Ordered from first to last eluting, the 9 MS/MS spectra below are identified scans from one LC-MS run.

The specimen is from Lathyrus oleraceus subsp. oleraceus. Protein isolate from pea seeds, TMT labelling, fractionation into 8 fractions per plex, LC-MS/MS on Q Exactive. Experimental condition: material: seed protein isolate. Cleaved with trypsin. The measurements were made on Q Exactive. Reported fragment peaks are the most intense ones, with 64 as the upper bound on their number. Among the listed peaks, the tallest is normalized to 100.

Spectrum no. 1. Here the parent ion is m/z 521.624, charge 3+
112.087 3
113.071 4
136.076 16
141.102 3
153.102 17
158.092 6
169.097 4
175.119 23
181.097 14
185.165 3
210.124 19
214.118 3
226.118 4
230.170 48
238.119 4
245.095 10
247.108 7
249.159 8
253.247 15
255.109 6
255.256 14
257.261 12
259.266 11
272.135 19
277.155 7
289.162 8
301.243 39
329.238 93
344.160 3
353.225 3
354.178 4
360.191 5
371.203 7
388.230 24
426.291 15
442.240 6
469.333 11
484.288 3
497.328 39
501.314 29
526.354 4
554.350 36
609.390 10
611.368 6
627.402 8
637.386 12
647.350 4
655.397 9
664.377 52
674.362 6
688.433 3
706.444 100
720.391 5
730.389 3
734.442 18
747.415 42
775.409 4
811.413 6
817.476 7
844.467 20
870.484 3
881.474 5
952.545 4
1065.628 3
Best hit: (+229.16)-VPAGTPM(+15.99)YLVNR (prob. 99%)
Matched intensity: 68%
Bond coverage: 11 of 11
Explained peaks:
  175.12 y(1)
  289.16 y(2)
  388.23 y(3)
  501.31 y(4)
  664.38 y(5)
  811.41 y(6)
  329.24 b(1)
  426.29 b(2)
  497.33 b(3)
  554.35 b(4)
  655.40 b(5)
  158.09 y(1)-NH3
  272.14 y(2)-NH3
  371.20 y(3)-NH3
  484.29 y(4)-NH3
  647.35 y(5)-NH3
  747.42 y(6)-CH4SO
  844.47 y(7)-CH4SO
  637.39 b(5)-H2O
  734.44 b(6)-H2O
  881.47 b(7)-H2O
  301.24 a(1)
  469.33 a(3)
  526.35 a(4)
  627.40 a(5)
  141.10 internal PA-CO
  169.10 internal PA
  214.12 internal VN
  226.12 internal PAG
  245.10 internal PM(+15.99)
  249.16 internal YL-CO
  277.16 internal YL
  112.09 immonium R-NH3
  136.08 immonium Y
  230.17 tag ion

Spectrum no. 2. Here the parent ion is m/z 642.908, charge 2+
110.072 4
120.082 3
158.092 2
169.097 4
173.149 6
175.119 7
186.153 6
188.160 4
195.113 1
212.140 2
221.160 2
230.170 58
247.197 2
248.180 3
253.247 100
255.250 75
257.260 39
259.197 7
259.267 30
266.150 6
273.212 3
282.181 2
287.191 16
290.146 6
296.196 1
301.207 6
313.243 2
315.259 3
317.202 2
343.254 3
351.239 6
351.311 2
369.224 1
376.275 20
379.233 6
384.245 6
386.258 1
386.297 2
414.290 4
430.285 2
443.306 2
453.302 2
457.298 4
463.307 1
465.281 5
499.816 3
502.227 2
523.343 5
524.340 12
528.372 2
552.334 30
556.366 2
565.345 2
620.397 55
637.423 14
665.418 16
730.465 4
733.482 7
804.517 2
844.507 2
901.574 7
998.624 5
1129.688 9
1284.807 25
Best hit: (+229.16)-GPPALPFK(+229.16) (prob. 99%)
Matched intensity: 46%
Bond coverage: 7 of 7
Explained peaks:
  376.28 y(1)
  523.34 y(2)
  620.40 y(3)
  733.48 y(4)
  804.52 y(5)
  901.57 y(6)
  998.62 y(7)
  499.82 y(7)++
  287.19 b(1)
  384.25 b(2)
  552.33 b(4)
  665.42 b(5)
  259.20 a(1)
  453.30 a(3)
  524.34 a(4)
  637.42 a(5)
  1284.81 parent
  266.15 internal PPA
  282.18 internal PAL
  379.23 internal PPAL
  120.08 immonium F
  230.17 tag ion

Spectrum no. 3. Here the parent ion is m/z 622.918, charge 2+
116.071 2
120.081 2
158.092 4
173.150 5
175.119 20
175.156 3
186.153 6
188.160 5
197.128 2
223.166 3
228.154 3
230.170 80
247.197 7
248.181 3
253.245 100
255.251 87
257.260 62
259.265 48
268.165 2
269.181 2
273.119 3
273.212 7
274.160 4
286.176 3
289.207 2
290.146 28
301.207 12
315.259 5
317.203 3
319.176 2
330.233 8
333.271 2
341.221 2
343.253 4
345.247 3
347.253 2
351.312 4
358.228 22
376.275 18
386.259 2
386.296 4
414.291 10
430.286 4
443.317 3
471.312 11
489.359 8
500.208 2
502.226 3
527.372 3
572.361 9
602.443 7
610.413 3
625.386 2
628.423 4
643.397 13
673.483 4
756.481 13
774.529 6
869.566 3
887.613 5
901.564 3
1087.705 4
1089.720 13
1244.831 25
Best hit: (+229.16)-QITALLK(+229.16) (prob. 99%)
Matched intensity: 32%
Bond coverage: 6 of 6
Explained peaks:
  376.28 y(1)
  489.36 y(2)
  602.44 y(3)
  673.48 y(4)
  774.53 y(5)
  887.61 y(6)
  358.23 b(1)
  471.31 b(2)
  572.36 b(3)
  643.40 b(4)
  756.48 b(5)
  869.57 b(6)
  625.39 b(4)-H2O
  330.23 a(1)
  443.32 a(2)
  1244.83 parent
  230.17 tag ion

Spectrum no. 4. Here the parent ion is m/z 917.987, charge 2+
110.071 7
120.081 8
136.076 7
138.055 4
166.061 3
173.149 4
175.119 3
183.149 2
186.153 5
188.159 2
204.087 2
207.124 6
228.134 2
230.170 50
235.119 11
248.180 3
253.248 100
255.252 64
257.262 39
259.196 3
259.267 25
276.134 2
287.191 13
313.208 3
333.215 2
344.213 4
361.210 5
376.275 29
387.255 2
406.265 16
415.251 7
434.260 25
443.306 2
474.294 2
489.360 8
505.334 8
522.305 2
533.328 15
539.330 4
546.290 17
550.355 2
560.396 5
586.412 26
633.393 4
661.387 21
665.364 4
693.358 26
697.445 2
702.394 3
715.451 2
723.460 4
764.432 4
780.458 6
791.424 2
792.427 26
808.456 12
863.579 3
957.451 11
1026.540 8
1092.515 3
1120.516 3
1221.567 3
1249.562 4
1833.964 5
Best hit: [+229.1629]-GFVQFC[+45.9877]YEPIK[+229.1629] (prob. 90%)
Explained peaks:
  376.28 y(1)
  489.36 y(2)
  586.41 y(3)
  715.45 y(4)
  287.19 b(1)
  434.26 b(2)
  533.33 b(3)
  661.39 b(4)
  808.46 b(5)
  957.45 b(6)
  1120.52 b(7)
  1249.56 b(8)
  697.45 y(4)-H2O
  791.42 b(5)-NH3
  259.20 a(1)
  406.27 a(2)
  505.33 a(3)
  633.39 a(4)
  780.46 a(5)
  1092.52 a(7)
  1221.57 a(8)
  120.08 immonium F
  136.08 immonium Y
  230.17 tag ion
Probably co-isolated: (+229.16)-NAMFVPHYNLNANSIIYALK(+229.16)/3 at m/z 917.84, with b(2) 415.25, b(3) 546.29, y(3) 560.40, b(4) 693.36, y(4) 723.46, b(5) 792.43, b(7) 1026.54

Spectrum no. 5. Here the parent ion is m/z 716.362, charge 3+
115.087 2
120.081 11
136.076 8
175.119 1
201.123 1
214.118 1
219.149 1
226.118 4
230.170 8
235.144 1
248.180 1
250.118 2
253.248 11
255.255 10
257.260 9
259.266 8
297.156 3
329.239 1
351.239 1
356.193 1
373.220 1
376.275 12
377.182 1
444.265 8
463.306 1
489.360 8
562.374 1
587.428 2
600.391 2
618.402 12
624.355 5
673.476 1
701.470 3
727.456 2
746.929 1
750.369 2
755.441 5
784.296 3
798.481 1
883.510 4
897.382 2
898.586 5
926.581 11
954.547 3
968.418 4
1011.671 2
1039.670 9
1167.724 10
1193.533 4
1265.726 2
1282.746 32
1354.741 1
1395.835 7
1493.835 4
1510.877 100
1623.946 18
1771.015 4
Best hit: [+229.1629]-VDPTLQAPQALC[+45.9877]IC[+45.9877]PTR (prob. 90%)
Explained peaks:
  175.12 y(1)
  373.22 y(3)
  784.30 y(6)
  897.38 y(7)
  968.42 y(8)
  1193.53 y(10)
  329.24 b(1)
  444.27 b(2)
  883.51 b(6)
  954.55 b(7)
  356.19 y(3)-NH3
  624.36 b(4)-H2O
  230.17 tag ion
Probably co-isolated: (+229.16)-K(+229.16)NPQLQDLDIFVNYVEIK(+229.16)/4 at m/z 716.67, with y(1) 376.28, y(2) 489.36, y(3) 618.40, b(2) 701.47, b(4) 926.58, b(5) 1039.67, b(6) 1167.72, b(7) 1282.75, b(8) 1395.84, b(10) 1623.95, b(11) 1771.02

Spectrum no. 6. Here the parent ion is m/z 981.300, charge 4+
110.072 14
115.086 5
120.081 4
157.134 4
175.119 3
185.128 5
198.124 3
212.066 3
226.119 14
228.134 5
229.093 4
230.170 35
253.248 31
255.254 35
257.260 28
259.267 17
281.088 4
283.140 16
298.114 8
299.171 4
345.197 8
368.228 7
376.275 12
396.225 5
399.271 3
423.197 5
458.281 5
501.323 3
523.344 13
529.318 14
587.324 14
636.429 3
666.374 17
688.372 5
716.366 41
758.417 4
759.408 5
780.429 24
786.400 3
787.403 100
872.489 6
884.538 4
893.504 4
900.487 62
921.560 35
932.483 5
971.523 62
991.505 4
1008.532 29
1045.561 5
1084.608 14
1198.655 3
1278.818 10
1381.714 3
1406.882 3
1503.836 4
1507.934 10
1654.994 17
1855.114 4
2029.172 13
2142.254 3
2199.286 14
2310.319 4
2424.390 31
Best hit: (+229.16)-DLEEAIALNNSVPQGLSSSIFTQK(+229.16)PSTIFK(+229.16) (prob. 99%)
Matched intensity: 68%
Bond coverage: 23 of 29
Explained peaks:
  376.28 y(1)
  523.34 y(2)
  636.43 y(3)
  921.56 y(6)
  1278.82 y(7)
  1406.88 y(8)
  1507.93 y(9)
  1654.99 y(10)
  884.54 y(11)++
  1855.11 y(12)
  2029.17 y(14)
  2142.25 y(15)
  2199.29 y(16)
  2424.39 y(18)
  345.20 b(1)
  458.28 b(2)
  587.32 b(3)
  716.37 b(4)
  787.40 b(5)
  900.49 b(6)
  971.52 b(7)
  1084.61 b(8)
  1198.66 b(9)
  2310.32 y(17)-NH3
  1381.71 b(11)-H2O
  688.37 a(4)
  759.41 a(5)
  872.49 a(6)
  157.13 internal AI-CO
  185.13 internal AI
  198.12 internal PQ-CO
  226.12 internal PQ
  228.13 internal LN
  229.09 internal NN
  283.14 internal PQG
  299.17 internal ALN
  396.23 internal PQGL
  120.08 immonium F
  230.17 tag ion

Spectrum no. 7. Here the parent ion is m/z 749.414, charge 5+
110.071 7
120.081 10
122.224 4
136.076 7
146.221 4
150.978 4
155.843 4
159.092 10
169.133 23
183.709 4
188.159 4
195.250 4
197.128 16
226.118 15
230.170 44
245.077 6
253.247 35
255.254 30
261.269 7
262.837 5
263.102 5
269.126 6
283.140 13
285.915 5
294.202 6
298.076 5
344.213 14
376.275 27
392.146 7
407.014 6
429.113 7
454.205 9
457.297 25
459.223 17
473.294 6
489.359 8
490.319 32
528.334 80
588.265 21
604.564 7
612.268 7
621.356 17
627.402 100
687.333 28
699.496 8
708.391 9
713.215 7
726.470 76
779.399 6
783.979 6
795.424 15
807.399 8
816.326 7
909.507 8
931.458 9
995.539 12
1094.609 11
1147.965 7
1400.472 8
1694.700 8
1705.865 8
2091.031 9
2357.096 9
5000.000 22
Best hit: (+229.16)-NLAVVPQGGNTGLVGGSVPVFDEVIVSLSSMNK(+229.16) (prob. 90%)
Matched intensity: 67%
Bond coverage: 12 of 32
Explained peaks:
  376.28 y(1)
  490.32 y(2)
  621.36 y(3)
  708.39 y(4)
  795.42 y(5)
  995.54 y(7)
  1094.61 y(8)
  344.21 b(1)
  457.30 b(2)
  528.33 b(3)
  627.40 b(4)
  726.47 b(5)
  473.29 y(2)-NH3
  169.13 internal VP-CO
  197.13 internal VP
  226.12 internal PQ
  245.08 internal DE
  263.10 internal FD
  283.14 internal PQG
  392.15 internal FDE
  454.21 internal PQGGN
  459.22 internal PVFD
  588.27 internal PVFDE
  687.33 internal PVFDEV
  120.08 immonium F
  230.17 tag ion

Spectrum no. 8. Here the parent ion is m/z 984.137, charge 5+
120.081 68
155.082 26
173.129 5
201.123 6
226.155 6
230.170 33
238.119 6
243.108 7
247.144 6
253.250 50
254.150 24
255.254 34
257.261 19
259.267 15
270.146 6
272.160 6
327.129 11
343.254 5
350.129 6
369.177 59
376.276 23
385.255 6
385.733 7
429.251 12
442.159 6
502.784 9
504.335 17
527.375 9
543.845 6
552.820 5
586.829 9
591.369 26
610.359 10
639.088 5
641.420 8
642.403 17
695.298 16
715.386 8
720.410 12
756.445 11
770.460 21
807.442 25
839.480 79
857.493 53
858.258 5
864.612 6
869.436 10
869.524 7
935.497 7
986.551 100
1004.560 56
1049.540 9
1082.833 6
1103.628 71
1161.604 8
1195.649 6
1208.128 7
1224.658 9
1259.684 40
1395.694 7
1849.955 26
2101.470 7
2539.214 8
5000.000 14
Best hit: (+229.16)-LLADQSFVSSILASLPGVDPNDPSVK(+229.16)DLLASMQNQSESQK(+229.16) (prob. 90%)
Matched intensity: 71%
Bond coverage: 15 of 39
Explained peaks:
  376.28 y(1)
  504.34 y(2)
  591.37 y(3)
  720.41 y(4)
  807.44 y(5)
  935.50 y(6)
  1049.54 y(7)
  1224.66 y(18)++
  343.25 b(1)
  527.38 b(3)
  642.40 b(4)
  770.46 b(5)
  857.49 b(6)
  1004.56 b(7)
  1103.63 b(8)
  839.48 b(6)-H2O
  986.55 b(7)-H2O
  1259.68 b(10)-H2O
  155.08 internal PG
  173.13 internal SI-CO
  201.12 internal SI
  243.11 internal QN
  247.14 internal FV
  254.15 internal PGV
  272.16 internal LAS
  327.13 internal DPN
  369.18 internal PGVD
  442.16 internal DPND
  641.42 internal PSVK(+229.16)
  756.45 internal PSVK(+229.16)D
  869.52 internal PSVK(+229.16)DL
  120.08 immonium F
  230.17 tag ion

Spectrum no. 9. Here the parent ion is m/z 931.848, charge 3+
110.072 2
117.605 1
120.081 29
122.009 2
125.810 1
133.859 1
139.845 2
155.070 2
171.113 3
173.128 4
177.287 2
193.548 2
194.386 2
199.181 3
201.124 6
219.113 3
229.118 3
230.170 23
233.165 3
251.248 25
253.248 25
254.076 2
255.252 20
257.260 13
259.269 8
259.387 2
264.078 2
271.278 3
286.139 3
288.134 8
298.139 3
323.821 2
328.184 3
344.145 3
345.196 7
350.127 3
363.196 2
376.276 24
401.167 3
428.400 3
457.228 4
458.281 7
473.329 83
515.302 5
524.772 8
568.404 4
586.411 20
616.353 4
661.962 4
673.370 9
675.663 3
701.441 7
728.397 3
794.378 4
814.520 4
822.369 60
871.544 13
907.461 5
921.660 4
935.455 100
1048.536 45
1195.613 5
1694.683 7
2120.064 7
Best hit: [+229.1629]-DIGTGC[+45.9877]LLFASLLDDIGIDLPK[+229.1629] (prob. 90%)
Explained peaks:
  376.28 y(1)
  473.33 y(2)
  586.41 y(3)
  701.44 y(4)
  814.52 y(5)
  871.54 y(6)
  345.20 b(1)
  458.28 b(2)
  515.30 b(3)
  616.35 b(4)
  673.37 b(5)
  822.37 b(6)
  935.46 b(7)
  1048.54 b(8)
  1195.61 b(9)
  568.40 y(3)-H2O
  794.38 a(6)
  907.46 a(7)
  171.11 internal IG
  173.13 internal SL-CO
  201.12 internal SL
  219.11 internal FA
  229.12 internal LD
  286.14 internal DIG
  344.15 internal LDD
  401.17 internal DDIG
  457.23 internal LLDD
  120.08 immonium F
  230.17 tag ion